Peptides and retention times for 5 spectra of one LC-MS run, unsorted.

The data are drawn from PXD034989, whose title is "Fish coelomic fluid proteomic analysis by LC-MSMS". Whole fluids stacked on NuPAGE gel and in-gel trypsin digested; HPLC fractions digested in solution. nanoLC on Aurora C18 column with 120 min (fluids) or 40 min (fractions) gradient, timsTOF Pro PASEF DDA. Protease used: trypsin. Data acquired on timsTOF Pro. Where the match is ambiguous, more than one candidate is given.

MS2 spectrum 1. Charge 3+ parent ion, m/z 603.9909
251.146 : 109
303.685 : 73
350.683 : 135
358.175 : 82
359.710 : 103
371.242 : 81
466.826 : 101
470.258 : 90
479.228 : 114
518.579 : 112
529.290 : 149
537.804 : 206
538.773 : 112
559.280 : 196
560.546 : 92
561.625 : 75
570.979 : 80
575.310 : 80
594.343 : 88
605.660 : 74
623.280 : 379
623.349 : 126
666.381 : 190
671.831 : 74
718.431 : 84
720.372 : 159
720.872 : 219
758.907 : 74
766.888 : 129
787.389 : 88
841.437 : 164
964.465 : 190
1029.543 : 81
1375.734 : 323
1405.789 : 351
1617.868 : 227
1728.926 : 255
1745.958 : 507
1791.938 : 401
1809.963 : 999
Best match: KNKPHIQLDIGSGQM[Oxidation]K - high
Peak annotations: 371.242 b3, 470.258 internal-IQLD, 479.228 y4, 529.290 b9-NH3++, 537.804 b9++, 559.280 y6-CH4SO, 594.343 b10++, 623.280 y6, 666.381 b12++, 671.831 y12++, 718.431 b6, 720.372 y13++, 720.872 y13++ isotope, 758.907 b14++, 787.389 y8-CH4SO, 841.437 y15++, 964.465 y9, 1375.734 y13-CH4SO, 1617.868 y15-CH4SO, 1809.963 precursor
tR = 16.0 min

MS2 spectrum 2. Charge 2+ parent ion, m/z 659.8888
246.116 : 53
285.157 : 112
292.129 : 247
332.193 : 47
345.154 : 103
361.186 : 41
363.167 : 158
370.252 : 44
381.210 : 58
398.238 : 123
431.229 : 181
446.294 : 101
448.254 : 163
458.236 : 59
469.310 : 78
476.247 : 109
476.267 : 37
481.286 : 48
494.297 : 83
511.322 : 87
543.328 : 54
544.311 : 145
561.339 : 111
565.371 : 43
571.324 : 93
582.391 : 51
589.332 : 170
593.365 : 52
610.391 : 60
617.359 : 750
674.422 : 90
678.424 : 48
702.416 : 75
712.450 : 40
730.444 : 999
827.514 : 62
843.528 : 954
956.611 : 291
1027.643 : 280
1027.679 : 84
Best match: SGFALLLGNLVSK - high
Peak annotations: 292.129 b3, 332.193 internal-FAL, 345.154 b4-H2O, 363.167 b4, 398.238 internal-LLGN, 446.294 y4, 448.254 a5, 458.236 b5-H2O, 476.247 b5, 561.339 a6, 571.324 b6-H2O, 589.332 b6, 617.359 y6, 674.422 a7, 702.416 b7, 730.444 y7, 843.528 y8, 956.611 y9, 1027.643 y10
tR = 86.6 min

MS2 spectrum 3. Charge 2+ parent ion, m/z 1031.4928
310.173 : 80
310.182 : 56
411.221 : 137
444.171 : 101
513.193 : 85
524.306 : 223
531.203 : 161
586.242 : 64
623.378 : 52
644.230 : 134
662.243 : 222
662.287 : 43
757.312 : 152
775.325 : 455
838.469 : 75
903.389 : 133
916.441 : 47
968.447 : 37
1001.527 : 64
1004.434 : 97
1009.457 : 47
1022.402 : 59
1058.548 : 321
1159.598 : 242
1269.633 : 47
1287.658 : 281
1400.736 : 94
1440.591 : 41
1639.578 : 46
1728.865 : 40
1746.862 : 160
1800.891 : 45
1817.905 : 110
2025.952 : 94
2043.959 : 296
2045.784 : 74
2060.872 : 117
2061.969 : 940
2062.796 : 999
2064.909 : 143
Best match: DEAQSMIQTGYNTVLTYK - high
Peak annotations: 310.173 y2, 411.221 y3, 444.171 b4, 513.193 b5-H2O, 524.306 y4, 531.203 b5, 623.378 y5, 644.230 b6-H2O, 662.243 b6, 757.312 b7-H2O, 775.325 b7, 838.469 y7, 903.389 b8, 1001.527 y8, 1004.434 b9, 1058.548 y9, 1159.598 y10, 1269.633 y11-H2O, 1287.658 y11, 1400.736 y12, 1728.865 y15-H2O, 1746.862 y15, 1800.891 y16-NH3, 1817.905 y16, 2061.969 precursor
tR = 77.8 min

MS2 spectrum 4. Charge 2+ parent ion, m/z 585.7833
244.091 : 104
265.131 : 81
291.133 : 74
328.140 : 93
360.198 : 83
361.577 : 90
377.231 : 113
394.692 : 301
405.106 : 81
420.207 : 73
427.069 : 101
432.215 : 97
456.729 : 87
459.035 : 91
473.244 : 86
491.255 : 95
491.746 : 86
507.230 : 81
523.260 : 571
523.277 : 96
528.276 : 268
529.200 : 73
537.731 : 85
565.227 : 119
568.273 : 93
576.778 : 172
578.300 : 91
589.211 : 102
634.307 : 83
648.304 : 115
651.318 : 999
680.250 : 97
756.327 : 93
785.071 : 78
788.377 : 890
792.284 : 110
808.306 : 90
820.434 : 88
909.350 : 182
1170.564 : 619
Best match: DGPIHQYQGR - high
Peak annotations: 360.198 y3, 394.692 y6++, 523.260 y4, 528.276 y9++, 576.778 precursor-H2O++, 648.304 b6, 651.318 y5, 788.377 y6, 1170.564 precursor
tR = 8.1 min

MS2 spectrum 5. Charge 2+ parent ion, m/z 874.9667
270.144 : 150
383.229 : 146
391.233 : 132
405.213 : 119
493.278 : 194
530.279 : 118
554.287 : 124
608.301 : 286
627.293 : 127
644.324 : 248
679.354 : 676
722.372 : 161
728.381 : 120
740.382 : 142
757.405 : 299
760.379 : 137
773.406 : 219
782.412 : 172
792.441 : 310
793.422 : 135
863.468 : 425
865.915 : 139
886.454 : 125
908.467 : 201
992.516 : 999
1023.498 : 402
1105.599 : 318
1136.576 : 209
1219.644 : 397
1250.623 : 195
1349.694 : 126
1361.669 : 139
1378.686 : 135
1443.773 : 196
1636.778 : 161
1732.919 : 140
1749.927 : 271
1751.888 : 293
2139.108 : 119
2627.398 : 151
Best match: VSTLENIEAIWAQFK - high
Peak annotations: 270.144 b3-H2O, 383.229 b4-H2O, 405.213 y3-NH3, 493.278 y4, 530.279 b5, 627.293 b6-NH3, 644.324 b6, 679.354 y5, 740.382 b7-NH3, 757.405 b7, 773.406 y13-NH3++, 792.441 y6, 863.468 y7, 886.454 b8, 992.516 y8, 1105.599 y9, 1219.644 y10, 1443.773 y12-H2O
tR = 96.3 min